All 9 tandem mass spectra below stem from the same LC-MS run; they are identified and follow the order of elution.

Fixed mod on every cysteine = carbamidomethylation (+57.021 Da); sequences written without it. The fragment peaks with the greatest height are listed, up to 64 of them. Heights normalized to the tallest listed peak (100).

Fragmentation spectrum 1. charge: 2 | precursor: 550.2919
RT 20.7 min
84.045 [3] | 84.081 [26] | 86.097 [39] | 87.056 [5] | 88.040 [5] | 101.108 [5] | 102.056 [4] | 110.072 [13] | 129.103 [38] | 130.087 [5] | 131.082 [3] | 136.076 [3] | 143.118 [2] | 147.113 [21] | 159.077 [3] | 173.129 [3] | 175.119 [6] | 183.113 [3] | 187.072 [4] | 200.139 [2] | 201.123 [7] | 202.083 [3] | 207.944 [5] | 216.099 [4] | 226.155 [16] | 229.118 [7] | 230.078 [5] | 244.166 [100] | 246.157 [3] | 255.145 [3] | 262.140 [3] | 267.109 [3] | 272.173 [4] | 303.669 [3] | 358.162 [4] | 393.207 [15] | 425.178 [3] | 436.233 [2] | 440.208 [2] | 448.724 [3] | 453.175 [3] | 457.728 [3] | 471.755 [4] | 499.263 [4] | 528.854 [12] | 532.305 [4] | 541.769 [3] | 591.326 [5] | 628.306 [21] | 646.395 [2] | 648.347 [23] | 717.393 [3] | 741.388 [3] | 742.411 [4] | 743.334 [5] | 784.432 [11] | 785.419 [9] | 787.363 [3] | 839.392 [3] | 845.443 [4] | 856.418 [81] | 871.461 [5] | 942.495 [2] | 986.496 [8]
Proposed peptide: IDELNRDPK
Confidence in the match: 0.99
Matched peaks: 84.045 -> imm. E-18, 84.081 -> imm. K-17, 86.097 -> imm. L/I, 87.056 -> imm. N, 88.040 -> imm. D, 101.108 -> imm. K, 102.056 -> imm. E, 129.103 -> y1-18, 130.087 -> y1-17, 147.113 -> y1, 201.123 -> a2, 226.155 -> y2-18, 229.118 -> b2, 244.166 -> y2, 358.162 -> b3, 436.233 -> y7^2+, 499.263 -> LNRD internal, 541.769 -> parent-17^2+, 741.388 -> b6, 742.411 -> y6, 839.392 -> b7-17, 856.418 -> b7, 871.461 -> y7, 986.496 -> y8

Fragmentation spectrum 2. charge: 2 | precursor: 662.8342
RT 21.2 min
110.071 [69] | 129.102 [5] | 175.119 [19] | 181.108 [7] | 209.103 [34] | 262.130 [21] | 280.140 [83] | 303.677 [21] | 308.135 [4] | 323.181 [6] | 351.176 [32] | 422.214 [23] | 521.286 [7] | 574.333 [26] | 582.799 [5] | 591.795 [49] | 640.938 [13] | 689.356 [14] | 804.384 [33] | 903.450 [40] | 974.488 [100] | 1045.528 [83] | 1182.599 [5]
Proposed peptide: AAHVDAAAEKGER
Confidence in the match: 0.90
Matched peaks: 110.071 -> imm. H, 175.119 -> y1, 181.108 -> AH-28 internal, 209.103 -> AH internal, 262.130 -> b3-18, 280.140 -> b3, 582.799 -> y11-18^2+, 591.795 -> y11^2+, 689.356 -> y6, 1045.528 -> y10, 1182.599 -> y11

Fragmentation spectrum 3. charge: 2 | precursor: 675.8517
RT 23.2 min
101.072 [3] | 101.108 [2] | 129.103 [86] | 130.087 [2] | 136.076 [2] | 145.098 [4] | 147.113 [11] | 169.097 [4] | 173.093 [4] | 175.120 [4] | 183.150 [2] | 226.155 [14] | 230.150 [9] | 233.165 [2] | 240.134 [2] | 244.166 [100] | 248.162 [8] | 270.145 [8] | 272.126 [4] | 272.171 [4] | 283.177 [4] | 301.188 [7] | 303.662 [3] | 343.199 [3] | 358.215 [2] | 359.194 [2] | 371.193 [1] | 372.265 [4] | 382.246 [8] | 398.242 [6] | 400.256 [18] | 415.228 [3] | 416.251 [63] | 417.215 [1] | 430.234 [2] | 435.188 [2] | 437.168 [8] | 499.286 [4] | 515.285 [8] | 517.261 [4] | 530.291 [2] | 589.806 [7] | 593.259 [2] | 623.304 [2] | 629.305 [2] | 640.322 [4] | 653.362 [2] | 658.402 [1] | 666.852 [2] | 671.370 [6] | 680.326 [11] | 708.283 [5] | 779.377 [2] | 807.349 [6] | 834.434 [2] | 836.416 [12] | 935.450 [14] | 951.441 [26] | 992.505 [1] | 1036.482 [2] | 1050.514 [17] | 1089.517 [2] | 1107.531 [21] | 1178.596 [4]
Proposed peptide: ATKVDGVYSADPK
Confidence in the match: 0.99
Matched peaks: 101.108 -> imm. K, 129.103 -> y1-18, 130.087 -> y1-17, 136.076 -> imm. Y, 145.098 -> a2, 147.113 -> y1, 173.093 -> b2, 226.155 -> y2-18, 230.150 -> TK internal, 244.166 -> y2, 272.126 -> VDG internal, 283.177 -> b3-18, 301.188 -> b3, 343.199 -> KVD internal, 359.194 -> y3, 371.193 -> VDGV internal, 382.246 -> b4-18, 400.256 -> b4, 430.234 -> y4, 435.188 -> DGVY internal, 437.168 -> YSAD internal, 515.285 -> b5, 517.261 -> y5, 589.806 -> y11^2+, 653.362 -> b7-18, 666.852 -> parent-18^2+, 671.370 -> b7, 680.326 -> y6, 834.434 -> b8, 836.416 -> y8, 951.441 -> y9, 992.505 -> b10, 1050.514 -> y10, 1089.517 -> b11-18, 1107.531 -> b11, 1178.596 -> y11

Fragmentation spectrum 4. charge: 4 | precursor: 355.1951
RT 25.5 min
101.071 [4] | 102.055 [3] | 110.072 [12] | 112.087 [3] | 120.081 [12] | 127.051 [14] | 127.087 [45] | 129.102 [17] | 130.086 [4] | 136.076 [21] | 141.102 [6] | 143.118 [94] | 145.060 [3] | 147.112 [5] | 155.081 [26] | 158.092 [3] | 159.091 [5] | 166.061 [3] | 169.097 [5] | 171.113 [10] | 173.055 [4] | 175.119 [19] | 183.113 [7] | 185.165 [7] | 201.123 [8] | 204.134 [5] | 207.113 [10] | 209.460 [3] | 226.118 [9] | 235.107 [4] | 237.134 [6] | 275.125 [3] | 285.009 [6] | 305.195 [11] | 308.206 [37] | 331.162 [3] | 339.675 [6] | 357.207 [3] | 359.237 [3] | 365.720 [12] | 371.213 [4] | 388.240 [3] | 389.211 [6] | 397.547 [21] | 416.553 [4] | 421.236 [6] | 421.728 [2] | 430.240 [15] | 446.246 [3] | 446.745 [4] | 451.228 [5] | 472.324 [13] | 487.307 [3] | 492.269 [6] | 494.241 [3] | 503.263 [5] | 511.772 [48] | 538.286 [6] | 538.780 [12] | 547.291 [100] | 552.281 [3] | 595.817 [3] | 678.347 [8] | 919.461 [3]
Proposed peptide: GIGPAYEDKVGRR
Confidence in the match: 0.99
Matched peaks: 102.055 -> imm. E, 112.087 -> imm. R-17, 127.087 -> GP-28 internal, 130.086 -> y3^3+, 136.076 -> imm. Y, 141.102 -> PA-28 internal, 143.118 -> a2, 155.081 -> GP internal, 158.092 -> y1-17, 169.097 -> PA internal, 171.113 -> b2, 175.119 -> y1, 207.113 -> AY-28 internal, 226.118 -> GPA internal, 235.107 -> AY internal, 308.206 -> y5^2+, 357.207 -> y6-17^2+, 365.720 -> y6^2+, 371.213 -> y3-17, 388.240 -> y3, 397.547 -> y10^3+, 416.553 -> y11^3+, 421.236 -> y7-18^2+, 421.728 -> y7-17^2+, 430.240 -> y7^2+, 487.307 -> y4, 503.263 -> y8-17^2+, 511.772 -> y8^2+, 538.286 -> y9-18^2+, 538.780 -> y9-17^2+, 547.291 -> y9^2+, 595.817 -> y10^2+

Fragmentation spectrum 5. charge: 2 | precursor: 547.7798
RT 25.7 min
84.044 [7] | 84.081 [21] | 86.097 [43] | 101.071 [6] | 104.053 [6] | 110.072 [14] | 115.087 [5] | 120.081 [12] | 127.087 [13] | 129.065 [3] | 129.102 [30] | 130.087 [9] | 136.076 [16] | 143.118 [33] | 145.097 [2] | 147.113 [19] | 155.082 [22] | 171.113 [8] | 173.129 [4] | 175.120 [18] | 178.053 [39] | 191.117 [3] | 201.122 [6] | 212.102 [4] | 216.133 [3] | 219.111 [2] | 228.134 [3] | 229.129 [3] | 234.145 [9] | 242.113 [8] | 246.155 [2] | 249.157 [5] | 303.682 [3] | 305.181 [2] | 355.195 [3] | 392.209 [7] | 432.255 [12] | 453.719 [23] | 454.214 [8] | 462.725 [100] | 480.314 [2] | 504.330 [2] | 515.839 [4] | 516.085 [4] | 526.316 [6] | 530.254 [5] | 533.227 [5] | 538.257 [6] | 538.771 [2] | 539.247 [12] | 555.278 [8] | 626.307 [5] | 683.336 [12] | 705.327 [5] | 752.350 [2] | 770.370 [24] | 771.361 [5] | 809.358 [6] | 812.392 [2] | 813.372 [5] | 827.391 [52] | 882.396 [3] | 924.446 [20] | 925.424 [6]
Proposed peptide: GLPGSGAYSASK
Confidence in the match: 0.99
Matched peaks: 84.081 -> imm. K-17, 86.097 -> imm. L/I, 101.071 -> GA-28 internal, 127.087 -> PG-28 internal, 129.065 -> GA internal, 129.102 -> y1-18, 130.087 -> y1-17, 136.076 -> imm. Y, 143.118 -> a2, 147.113 -> y1, 155.082 -> PG internal, 171.113 -> b2, 216.133 -> y2-18, 234.145 -> y2, 242.113 -> PGS internal, 305.181 -> y3, 453.719 -> y10-18^2+, 454.214 -> y10-17^2+, 462.725 -> y10^2+, 538.257 -> y5-17, 538.771 -> parent-18^2+, 555.278 -> y5, 683.336 -> y7, 770.370 -> y8, 827.391 -> y9, 924.446 -> y10

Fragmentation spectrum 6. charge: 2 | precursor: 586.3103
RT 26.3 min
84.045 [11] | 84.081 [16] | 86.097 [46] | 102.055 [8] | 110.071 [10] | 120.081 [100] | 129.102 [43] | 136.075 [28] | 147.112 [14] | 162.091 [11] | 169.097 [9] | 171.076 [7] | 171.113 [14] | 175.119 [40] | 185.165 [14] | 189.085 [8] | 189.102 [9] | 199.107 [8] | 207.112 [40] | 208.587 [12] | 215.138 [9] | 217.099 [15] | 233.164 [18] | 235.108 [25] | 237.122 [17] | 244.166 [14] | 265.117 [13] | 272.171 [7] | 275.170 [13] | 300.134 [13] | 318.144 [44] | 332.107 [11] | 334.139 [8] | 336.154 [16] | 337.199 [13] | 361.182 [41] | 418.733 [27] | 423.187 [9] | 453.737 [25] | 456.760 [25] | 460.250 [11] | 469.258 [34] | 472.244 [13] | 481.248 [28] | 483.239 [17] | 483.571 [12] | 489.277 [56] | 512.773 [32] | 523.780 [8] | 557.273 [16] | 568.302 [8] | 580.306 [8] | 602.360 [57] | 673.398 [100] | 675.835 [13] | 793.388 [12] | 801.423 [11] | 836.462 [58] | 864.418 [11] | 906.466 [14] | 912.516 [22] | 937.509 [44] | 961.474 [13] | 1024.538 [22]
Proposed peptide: FSTYAIKGER
Confidence in the match: 0.99
Matched peaks: 84.045 -> imm. E-18, 84.081 -> imm. K-17, 86.097 -> imm. L/I, 102.055 -> imm. E, 120.081 -> imm. F, 136.075 -> imm. Y, 171.076 -> ST-18 internal, 175.119 -> y1, 189.085 -> ST internal, 207.112 -> a2, 217.099 -> b2-18, 235.108 -> b2, 237.122 -> TY-28 internal, 265.117 -> TY internal, 318.144 -> b3-18, 336.154 -> b3, 337.199 -> y6^2+, 361.182 -> y3, 418.733 -> y7^2+, 423.187 -> STYA internal, 460.250 -> y8-18^2+, 469.258 -> y8^2+, 489.277 -> y4, 512.773 -> y9^2+, 602.360 -> y5, 673.398 -> y6, 836.462 -> y7, 937.509 -> y8, 1024.538 -> y9

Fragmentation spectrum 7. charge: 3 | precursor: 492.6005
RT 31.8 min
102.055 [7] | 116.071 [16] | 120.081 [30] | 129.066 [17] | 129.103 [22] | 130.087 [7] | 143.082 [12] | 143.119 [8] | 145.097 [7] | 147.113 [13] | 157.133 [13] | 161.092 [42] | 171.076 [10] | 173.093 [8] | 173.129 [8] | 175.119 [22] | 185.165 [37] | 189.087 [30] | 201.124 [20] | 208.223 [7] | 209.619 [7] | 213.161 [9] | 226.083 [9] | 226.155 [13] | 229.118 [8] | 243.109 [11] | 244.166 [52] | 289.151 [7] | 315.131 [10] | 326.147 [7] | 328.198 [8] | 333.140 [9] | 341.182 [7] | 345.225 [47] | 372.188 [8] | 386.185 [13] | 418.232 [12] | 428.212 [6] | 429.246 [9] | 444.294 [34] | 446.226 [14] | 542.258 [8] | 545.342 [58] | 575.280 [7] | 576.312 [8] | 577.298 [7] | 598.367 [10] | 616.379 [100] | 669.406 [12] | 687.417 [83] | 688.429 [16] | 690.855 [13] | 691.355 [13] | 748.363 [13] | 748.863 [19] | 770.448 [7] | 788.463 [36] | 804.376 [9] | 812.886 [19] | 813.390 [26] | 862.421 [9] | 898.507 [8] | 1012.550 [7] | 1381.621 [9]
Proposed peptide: TSSGINQTAATVGLR
Confidence in the match: 0.99
Matched peaks: 143.082 -> AA internal, 145.097 -> TA-28 internal, 161.092 -> a2, 171.076 -> b2-18, 173.093 -> TA internal, 173.129 -> TV-28 internal, 175.119 -> y1, 189.087 -> b2, 201.124 -> TV internal, 243.109 -> NQ internal, 315.131 -> b4-18, 328.198 -> y3-17, 333.140 -> b4, 345.225 -> y3, 372.188 -> SGIN internal, 418.232 -> a5, 428.212 -> b5-18, 444.294 -> y4, 446.226 -> b5, 542.258 -> b6-18, 545.342 -> y5, 598.367 -> y6-18, 616.379 -> y6, 669.406 -> y7-18, 687.417 -> y7, 770.448 -> y8-18, 788.463 -> y8, 898.507 -> y9-18, 1012.550 -> y10-18

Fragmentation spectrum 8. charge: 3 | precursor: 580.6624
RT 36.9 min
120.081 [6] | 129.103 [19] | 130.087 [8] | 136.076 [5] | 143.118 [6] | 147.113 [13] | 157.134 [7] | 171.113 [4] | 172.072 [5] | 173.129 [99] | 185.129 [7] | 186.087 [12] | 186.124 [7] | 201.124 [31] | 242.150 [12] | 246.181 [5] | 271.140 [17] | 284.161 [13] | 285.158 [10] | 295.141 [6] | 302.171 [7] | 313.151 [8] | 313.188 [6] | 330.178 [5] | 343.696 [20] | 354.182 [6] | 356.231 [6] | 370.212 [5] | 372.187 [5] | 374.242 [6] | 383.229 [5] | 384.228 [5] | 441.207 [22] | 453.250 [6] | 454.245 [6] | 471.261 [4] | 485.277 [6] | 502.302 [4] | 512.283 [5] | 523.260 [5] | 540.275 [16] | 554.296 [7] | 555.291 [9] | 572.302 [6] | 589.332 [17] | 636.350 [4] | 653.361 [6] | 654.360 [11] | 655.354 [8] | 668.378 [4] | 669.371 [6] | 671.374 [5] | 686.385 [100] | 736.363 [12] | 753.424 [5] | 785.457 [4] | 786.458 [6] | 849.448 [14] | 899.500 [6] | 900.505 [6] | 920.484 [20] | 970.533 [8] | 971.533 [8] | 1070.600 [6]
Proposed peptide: SITVNGVVANVPSQQVK
Confidence in the match: 0.99
Matched peaks: 129.103 -> y1-18, 130.087 -> y1-17, 143.118 -> VA-28 internal, 147.113 -> y1, 171.113 -> VA internal, 172.072 -> NG internal, 173.129 -> a2, 186.087 -> AN internal, 201.124 -> b2, 246.181 -> y2, 271.140 -> VNG internal, 284.161 -> b3-18, 285.158 -> VAN internal, 295.141 -> PSQ-18 internal, 302.171 -> b3, 313.151 -> PSQ internal, 343.696 -> y6^2+, 356.231 -> y3-18, 370.212 -> VNGV internal, 372.187 -> TVNG internal, 374.242 -> y3, 383.229 -> b4-18, 384.228 -> y7-18^2+, 441.207 -> PSQQ internal, 485.277 -> y4-17, 502.302 -> y4, 540.275 -> PSQQV internal, 554.296 -> b6-18, 572.302 -> b6, 589.332 -> y5, 653.361 -> b7-18, 668.378 -> y6-18, 671.374 -> b7, 686.385 -> y6, 753.424 -> b8-17, 785.457 -> y7, 899.500 -> y8, 900.505 -> y8 M+1, 970.533 -> y9, 971.533 -> y9 M+1

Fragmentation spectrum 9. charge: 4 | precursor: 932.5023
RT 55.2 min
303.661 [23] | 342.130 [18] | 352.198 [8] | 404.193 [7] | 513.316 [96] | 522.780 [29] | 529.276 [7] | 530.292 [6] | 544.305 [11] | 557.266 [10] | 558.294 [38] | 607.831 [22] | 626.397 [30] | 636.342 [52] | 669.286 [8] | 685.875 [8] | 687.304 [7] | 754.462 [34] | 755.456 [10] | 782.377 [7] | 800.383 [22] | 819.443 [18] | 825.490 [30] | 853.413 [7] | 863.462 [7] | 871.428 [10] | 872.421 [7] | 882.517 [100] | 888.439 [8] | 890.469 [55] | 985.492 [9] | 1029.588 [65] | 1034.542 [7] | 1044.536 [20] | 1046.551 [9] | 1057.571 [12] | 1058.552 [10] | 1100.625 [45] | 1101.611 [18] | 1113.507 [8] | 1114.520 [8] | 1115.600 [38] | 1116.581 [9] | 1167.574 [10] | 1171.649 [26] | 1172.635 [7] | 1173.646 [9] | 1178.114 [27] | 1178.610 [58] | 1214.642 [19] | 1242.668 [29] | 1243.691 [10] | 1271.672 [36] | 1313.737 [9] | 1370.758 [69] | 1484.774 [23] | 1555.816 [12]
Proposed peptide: TLHPAALDTPGAVSVPDAPFTLAGNAAAAFGAQLPAVAR
Confidence in the match: 0.90
Matched peaks: 352.198 -> b3, 404.193 -> FGAQ internal, 513.316 -> y5, 626.397 -> y6, 754.462 -> y7, 819.443 -> b8, 825.490 -> y8, 882.517 -> y9, 1029.588 -> y10, 1034.542 -> y22-17^2+, 1100.625 -> y11, 1171.649 -> y12, 1313.737 -> y14, 1484.774 -> y16, 1555.816 -> y17

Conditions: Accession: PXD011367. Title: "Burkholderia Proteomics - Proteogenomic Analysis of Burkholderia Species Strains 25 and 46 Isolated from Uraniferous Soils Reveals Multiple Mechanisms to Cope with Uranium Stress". The origin of the sample is Burkholderia sp. H5.7(2011). Recorded for this sample: strain: SRS-46; genome: SAMN08567954; material: cells; treatment: uranyl nitrate; dose: 1000 µM uranium; time: 1 day; medium: 4 M medium with 0.04% yeast extract. Proteins were subjected to digestion with trypsin. Instrument for these spectra: Q Exactive.